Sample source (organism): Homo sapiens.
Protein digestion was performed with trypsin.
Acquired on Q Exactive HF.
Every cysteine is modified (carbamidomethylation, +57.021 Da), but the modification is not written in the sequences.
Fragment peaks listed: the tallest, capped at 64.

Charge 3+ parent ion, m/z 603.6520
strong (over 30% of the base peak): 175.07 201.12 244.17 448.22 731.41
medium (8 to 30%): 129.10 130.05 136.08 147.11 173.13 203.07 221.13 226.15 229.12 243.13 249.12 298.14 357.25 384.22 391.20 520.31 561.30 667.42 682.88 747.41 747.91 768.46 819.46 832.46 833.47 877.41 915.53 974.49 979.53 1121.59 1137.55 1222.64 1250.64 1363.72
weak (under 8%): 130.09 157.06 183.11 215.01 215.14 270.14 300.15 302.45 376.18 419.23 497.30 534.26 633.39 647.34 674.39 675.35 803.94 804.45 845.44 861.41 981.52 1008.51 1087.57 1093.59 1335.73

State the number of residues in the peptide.
Length: 15 residues.

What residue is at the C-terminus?
K, lysine.

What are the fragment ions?
y1	147.11
y2	244.17
y3	357.25
y4	520.31
y5	633.39
y7	819.46
y11^2+	682.88
y12^2+	747.41
y13^2+	803.94
b2	203.07
b7	877.41
y1-H2O	129.10
y1-NH3	130.09
y2-H2O	226.15
y8-NH3	915.53
b3-H2O	298.14
a2	175.07
int EIG	300.15
immonium Y	136.08
y12^2+ iso1	747.91
y13^2+ iso1	804.45

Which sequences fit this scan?
DSLEFREIGELYLPK (very strong, 99%)

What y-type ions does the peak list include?
y1, y2, y3, y4, y5, y7, y11, y12 and y13.

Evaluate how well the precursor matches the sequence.
The theoretical value, m/z 603.6525, yields a relative error of -0.8 ppm.

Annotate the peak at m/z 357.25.
That's y3 at m/z 357.25, in other words the last 3 residues (LPK), charge 1+.

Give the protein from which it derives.
Alpha-1-antichymotrypsin (SERPINA3, P01011), residues 301 to 315.